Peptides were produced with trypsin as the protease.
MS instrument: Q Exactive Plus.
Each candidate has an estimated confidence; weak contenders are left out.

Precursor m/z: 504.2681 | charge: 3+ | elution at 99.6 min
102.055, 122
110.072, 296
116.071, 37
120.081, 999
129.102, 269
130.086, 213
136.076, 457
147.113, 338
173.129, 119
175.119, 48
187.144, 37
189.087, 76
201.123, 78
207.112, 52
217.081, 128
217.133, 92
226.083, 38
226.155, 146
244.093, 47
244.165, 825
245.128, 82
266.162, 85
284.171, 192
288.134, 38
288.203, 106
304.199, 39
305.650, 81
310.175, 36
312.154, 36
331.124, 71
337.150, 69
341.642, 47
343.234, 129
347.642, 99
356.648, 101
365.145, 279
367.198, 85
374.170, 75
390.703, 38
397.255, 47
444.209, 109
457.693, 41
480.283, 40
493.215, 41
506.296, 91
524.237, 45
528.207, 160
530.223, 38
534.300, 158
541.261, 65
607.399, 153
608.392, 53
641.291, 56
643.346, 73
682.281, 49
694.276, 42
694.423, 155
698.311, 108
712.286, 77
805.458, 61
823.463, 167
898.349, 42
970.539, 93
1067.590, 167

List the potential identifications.
ISENPFESPLLHK
P(correct): 99%

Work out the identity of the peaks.
imm. F 120.081
y1 147.113
imm. H 110.072
y1-H2O 129.102
y1-NH3 130.086
y2 284.171
y7 823.463
y9 1067.590
y9^2 534.300
y6 694.423
internal-SE 217.081
imm. E 102.055
a2 173.129
b4 444.209
y8 970.539
internal-PF-CO 217.133
y2-H2O 266.162
internal-PF 245.128
b2 201.123
internal-SE-CO 189.087
internal-PFE 374.170
internal-SEN 331.124
b5 541.261
y7-H2O 805.458
y3 397.255
internal-EN 244.093
b5-NH3 524.237
y5^2 304.199
internal-EN-H2O 226.083
b3-H2O 312.154